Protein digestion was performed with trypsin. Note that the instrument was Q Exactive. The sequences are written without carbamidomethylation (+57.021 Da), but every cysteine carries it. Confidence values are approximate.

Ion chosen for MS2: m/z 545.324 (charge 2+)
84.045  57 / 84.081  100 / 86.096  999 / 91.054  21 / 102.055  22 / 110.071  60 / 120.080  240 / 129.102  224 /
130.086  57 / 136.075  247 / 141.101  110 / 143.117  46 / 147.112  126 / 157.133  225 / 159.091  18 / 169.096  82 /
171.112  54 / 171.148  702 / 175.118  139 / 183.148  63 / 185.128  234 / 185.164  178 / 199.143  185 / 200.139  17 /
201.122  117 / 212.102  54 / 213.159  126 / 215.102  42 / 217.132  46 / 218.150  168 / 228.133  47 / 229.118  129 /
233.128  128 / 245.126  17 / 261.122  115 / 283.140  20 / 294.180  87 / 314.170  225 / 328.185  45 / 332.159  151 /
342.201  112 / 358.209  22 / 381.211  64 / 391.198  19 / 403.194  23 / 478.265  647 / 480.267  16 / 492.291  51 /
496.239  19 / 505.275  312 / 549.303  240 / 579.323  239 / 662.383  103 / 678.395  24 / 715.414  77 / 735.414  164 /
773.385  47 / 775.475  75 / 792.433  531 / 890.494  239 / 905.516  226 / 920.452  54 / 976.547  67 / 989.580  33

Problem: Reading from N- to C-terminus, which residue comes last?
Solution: Arginine, symbol R.

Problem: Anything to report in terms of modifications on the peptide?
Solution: No, none to report.

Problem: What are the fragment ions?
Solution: 175.118 (y1 +R), 492.291 (y4 +AFV), 579.323 (y5 +S), 678.395 (y6 +V), 735.414 (y7 +G), 792.433 (y8 +G), 905.516 (y9 +L), 976.547 (y10 +A), 185.128 (b2 +LA), 480.267 (y10-17(2+)), 157.133 (a2), 228.133 (int. LGG), 86.096 (Imm-L/I), 120.080 (Imm-F)

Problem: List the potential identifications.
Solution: LALGGVSAFVR - 99%
Probably mixed in: VVDLLAPYAK/2 at m/z 544.82, with 147.112 (y1), 199.143 (b2), 218.150 (y2), 314.170 (b3), 381.211 (y3), 478.265 (y4), 549.303 (y5), 662.383 (y6), 890.494 (y8)